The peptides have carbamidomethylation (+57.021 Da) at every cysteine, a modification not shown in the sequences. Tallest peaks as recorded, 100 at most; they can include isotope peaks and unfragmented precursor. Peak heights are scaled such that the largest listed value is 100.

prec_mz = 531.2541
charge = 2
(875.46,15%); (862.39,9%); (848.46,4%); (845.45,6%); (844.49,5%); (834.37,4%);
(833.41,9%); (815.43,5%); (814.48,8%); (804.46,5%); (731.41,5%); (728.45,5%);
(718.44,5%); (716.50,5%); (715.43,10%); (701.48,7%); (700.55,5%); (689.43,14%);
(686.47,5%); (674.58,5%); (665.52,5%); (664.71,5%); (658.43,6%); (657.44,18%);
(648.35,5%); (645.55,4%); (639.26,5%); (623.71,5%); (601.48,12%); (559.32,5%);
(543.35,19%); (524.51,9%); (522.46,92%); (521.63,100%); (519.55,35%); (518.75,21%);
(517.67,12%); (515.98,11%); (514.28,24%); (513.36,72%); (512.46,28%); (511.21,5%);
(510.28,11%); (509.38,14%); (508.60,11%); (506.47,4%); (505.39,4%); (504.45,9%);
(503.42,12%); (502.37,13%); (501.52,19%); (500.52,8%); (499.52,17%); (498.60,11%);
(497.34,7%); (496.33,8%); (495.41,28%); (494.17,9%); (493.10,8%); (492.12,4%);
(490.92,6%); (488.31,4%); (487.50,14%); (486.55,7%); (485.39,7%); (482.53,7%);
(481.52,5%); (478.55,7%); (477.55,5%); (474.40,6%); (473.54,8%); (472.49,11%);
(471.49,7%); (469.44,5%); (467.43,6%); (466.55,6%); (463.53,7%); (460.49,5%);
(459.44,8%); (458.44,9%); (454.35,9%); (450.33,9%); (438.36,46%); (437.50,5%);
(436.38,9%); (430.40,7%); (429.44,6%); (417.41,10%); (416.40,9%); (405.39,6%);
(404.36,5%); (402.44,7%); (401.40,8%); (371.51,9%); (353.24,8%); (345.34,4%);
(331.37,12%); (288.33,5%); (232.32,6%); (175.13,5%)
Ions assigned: y1 (175.13), y2 (232.32), y3 (331.37), y5 (543.35), y6 (657.44), y7 (804.46), y8 (875.46), y8^2+ (438.36), b4 (405.39), b5 (519.55), b7 (731.41), y6 13C (658.43)
Best match: SVAM(ox)NPDVGR 99%
Chemical formula: C42H72N14O16S
Bonds covered: 7 of 9
Measured neutral mass: 1060.494 Da

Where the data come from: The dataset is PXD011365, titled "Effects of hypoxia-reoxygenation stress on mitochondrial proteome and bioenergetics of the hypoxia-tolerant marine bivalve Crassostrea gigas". Species sampled: Magallana gigas. The sample: material: gill mitochondria; extract: phosphoprotein-enriched mitochondrial proteins. Protease for the digest: trypsin. Low-resolution MS/MS; allow 0.5 m/z on fragment masses.